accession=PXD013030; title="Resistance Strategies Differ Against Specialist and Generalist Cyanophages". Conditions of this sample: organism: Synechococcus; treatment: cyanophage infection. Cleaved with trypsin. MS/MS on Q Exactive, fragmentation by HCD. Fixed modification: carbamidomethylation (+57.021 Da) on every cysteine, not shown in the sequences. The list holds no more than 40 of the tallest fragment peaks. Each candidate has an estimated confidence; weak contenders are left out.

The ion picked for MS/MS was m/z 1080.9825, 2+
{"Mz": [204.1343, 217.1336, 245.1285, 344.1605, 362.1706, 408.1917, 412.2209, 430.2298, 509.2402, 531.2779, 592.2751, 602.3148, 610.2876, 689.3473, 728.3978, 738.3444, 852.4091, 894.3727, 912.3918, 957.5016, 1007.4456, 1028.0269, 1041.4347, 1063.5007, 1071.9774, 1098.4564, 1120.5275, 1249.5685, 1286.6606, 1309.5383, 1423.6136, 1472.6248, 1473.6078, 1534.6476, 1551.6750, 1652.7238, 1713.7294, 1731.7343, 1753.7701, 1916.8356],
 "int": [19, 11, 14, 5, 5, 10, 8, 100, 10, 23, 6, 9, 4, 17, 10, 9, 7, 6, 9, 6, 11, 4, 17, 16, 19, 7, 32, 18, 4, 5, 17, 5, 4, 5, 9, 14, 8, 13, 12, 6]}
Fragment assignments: nothing assigned
Candidate peptides: unassigned